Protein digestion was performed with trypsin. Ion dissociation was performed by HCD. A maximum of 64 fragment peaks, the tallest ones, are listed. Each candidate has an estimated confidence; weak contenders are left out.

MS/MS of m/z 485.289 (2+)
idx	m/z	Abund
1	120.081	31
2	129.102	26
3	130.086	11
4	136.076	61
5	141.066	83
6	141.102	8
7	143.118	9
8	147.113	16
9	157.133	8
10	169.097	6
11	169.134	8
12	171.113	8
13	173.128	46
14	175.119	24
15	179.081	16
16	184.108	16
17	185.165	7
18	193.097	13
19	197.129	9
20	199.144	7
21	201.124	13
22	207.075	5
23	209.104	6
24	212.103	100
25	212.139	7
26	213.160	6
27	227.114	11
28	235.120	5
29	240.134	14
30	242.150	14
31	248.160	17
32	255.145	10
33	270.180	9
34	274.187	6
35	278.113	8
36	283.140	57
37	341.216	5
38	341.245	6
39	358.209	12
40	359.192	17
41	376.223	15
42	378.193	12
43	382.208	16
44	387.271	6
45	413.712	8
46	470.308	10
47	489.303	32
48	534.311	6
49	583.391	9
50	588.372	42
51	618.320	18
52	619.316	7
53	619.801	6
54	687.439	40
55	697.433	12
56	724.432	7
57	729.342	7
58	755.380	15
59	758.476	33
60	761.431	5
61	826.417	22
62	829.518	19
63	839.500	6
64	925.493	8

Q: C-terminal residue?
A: Lysine (K)

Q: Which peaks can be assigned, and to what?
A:
m/z 147.113: y(1)
m/z 248.160: y(2)
m/z 376.223: y(3)
m/z 489.303: y(4)
m/z 588.372: y(5)
m/z 687.439: y(6)
m/z 758.476: y(7)
m/z 829.518: y(8)
m/z 141.066: b(1)
m/z 212.103: b(2)
m/z 283.140: b(3)
m/z 382.208: b(4)
m/z 129.102: y(1)-18
m/z 130.086: y(1)-17
m/z 358.209: y(3)-18
m/z 359.192: y(3)-17
m/z 184.108: a(2)
m/z 255.145: a(3)
m/z 143.118: int. AV-28
m/z 171.113: int. AV
m/z 185.165: int. VL-28
m/z 199.144: int. VV
m/z 213.160: int. VL
m/z 242.150: int. LQ
m/z 270.180: int. AVV
m/z 341.216: int. VLQ

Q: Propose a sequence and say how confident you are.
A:
1. (carb)-PAAVVLQTK - firm

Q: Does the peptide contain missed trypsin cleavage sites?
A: No site was missed.

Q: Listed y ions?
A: y1, y2, y3, y4, y5, y6, y7 and y8.